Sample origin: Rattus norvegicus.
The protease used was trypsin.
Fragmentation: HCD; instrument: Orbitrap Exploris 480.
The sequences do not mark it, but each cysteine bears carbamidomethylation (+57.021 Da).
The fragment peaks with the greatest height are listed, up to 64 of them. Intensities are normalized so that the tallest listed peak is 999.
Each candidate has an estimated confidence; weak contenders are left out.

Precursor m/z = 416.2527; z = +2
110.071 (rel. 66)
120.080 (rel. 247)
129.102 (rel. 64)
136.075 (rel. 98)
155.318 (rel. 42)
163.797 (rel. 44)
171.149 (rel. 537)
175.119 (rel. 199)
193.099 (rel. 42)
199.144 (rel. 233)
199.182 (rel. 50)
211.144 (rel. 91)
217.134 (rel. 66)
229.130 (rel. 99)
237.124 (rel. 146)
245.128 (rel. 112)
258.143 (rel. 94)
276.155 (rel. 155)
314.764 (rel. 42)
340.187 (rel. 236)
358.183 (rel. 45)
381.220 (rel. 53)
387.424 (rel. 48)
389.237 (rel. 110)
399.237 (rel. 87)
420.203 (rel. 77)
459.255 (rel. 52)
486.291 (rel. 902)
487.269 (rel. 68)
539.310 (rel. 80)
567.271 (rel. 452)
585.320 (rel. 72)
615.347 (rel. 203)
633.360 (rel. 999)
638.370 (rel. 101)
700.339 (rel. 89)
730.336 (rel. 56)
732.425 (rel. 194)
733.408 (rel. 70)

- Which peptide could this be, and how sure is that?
  #1 VVFPLEK (prob. 99%)

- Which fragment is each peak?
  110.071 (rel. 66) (?)
120.080 (rel. 247) (Imm-F)
129.102 (rel. 64) (y1-H2O)
136.075 (rel. 98) (?)
155.318 (rel. 42) (?)
163.797 (rel. 44) (?)
171.149 (rel. 537) (a2)
175.119 (rel. 199) (?)
193.099 (rel. 42) (?)
199.144 (rel. 233) (b2)
199.182 (rel. 50) (?)
211.144 (rel. 91) (internal-PL)
217.134 (rel. 66) (internal-FP-CO)
229.130 (rel. 99) (?)
237.124 (rel. 146) (?)
245.128 (rel. 112) (internal-FP)
258.143 (rel. 94) (y2-H2O)
276.155 (rel. 155) (y2)
314.764 (rel. 42) (?)
340.187 (rel. 236) (internal-PLE)
358.183 (rel. 45) (?)
381.220 (rel. 53) (?)
387.424 (rel. 48) (?)
389.237 (rel. 110) (y3)
399.237 (rel. 87) (?)
420.203 (rel. 77) (?)
459.255 (rel. 52) (?)
486.291 (rel. 902) (y4)
487.269 (rel. 68) (?)
539.310 (rel. 80) (?)
567.271 (rel. 452) (?)
585.320 (rel. 72) (?)
615.347 (rel. 203) (y5-H2O)
633.360 (rel. 999) (y5)
638.370 (rel. 101) (?)
700.339 (rel. 89) (?)
730.336 (rel. 56) (?)
732.425 (rel. 194) (y6)
733.408 (rel. 70) (?)

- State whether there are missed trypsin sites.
  Count: 0.

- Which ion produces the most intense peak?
  mz=633.360; ion=y5; description=the last 5 residues (FPLEK), charge 1+